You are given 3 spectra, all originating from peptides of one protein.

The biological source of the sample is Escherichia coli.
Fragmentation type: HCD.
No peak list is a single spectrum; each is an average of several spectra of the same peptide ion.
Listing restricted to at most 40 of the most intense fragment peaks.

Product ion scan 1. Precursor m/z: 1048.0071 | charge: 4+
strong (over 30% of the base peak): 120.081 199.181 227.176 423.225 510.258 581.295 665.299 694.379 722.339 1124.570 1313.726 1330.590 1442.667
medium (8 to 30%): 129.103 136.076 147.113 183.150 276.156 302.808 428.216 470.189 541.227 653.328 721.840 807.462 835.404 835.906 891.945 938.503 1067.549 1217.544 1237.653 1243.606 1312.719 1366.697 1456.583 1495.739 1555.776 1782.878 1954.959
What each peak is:
147.113,y1
276.156,y2
423.225,y3
510.258,y4
581.295,y5
694.379,y6
807.462,y7
938.503,y8
1067.549,y9
1124.570,y10
1237.653,y11
1366.697,y12
1495.739,y13
227.176,b2
665.299,b12(2+)
1442.667,b13
721.840,b13(2+)
835.404,b15(2+)
1782.878,b16
891.945,b16(2+)
129.103,y1-H2O
199.181,a2
428.216,internal-IENA
470.189,internal-PENE
541.227,internal-PENEA
120.081,imm. F
722.339,b13(2+) 13C
835.906,b15(2+) 13C
Shortlist:
- IIENAGNRC[Carbamidomethyl]DGEIINIGNPENEASIEELGEMLLASFEK - 0.99

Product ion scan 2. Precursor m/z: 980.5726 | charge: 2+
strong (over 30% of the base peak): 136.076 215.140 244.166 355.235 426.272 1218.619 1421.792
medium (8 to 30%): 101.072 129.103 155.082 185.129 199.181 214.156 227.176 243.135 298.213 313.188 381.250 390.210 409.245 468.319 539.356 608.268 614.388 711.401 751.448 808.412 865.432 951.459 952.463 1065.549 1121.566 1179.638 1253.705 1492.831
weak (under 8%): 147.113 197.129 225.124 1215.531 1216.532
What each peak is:
147.113,y1
244.166,y2
614.388,y6
751.448,y7
1253.705,y12
1421.792,y14
711.401,y14(2+)
1492.831,y15
227.176,b2
355.235,b3
468.319,b4
539.356,b5
129.103,y1-H2O
199.181,a2
185.129,internal-LA
313.188,internal-QLA
426.272,internal-LQLA
101.072,imm. Q
Shortlist:
- ILQLAPAGAFNLHGSLLPK - 0.99

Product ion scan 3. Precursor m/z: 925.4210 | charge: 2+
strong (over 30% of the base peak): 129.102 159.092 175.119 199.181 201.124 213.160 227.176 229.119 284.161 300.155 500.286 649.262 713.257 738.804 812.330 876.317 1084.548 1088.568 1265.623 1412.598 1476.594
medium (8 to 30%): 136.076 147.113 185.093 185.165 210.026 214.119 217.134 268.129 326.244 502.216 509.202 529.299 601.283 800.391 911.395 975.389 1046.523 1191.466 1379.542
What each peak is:
147.113,y1
509.202,y4
713.257,y6
876.317,y7
975.389,y8
1191.466,y10
1379.542,y12
1476.594,y13
738.804,y13(2+)
812.330,y14(2+)
227.176,b2
129.102,y1-H2O
649.262,y6-CH4SO
911.395,y8-CH4SO
1412.598,y13-CH4SO
199.181,a2
502.216,internal-PSTSE
601.283,internal-PSTSEV
136.076,imm. Y
Shortlist:
- IIFPSTSEVYGM[Oxidation]C[Carbamidomethyl]SDK - 0.99

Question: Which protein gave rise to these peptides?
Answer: Bifunctional polymyxin resistance protein ArnA (arnA, P77398).

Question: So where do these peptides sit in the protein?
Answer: ILQLAPAGAFNLHGSLLPK (92-110), IIFPSTSEVYGMCSDK (427-442), IIENAGNRCDGEIINIGNPENEASIEELGEMLLASFEK (550-587).

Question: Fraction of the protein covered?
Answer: 11%, that is 73 of 660 residues.